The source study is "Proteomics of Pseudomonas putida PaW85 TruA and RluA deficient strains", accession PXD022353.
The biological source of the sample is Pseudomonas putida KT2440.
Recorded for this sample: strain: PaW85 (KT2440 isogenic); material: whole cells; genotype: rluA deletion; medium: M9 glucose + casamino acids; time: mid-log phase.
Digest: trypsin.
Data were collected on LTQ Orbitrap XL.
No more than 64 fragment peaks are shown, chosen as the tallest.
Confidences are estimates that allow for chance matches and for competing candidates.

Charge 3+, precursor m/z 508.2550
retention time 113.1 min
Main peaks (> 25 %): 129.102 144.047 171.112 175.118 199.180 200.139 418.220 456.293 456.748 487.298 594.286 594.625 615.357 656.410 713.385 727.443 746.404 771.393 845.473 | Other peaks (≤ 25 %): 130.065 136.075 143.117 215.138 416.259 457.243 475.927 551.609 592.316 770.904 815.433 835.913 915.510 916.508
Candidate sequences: {"NLDHNWQQALQR": 0.90}
Formula: C65H99N23O20
Cleavages seen: 4 of 11
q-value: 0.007
Species: Pseudomonas putida
Labelled peaks: y1+ at 175.118, a2+ at 200.139, y3+ at 416.259, y4+ at 487.298, y5+ at 615.357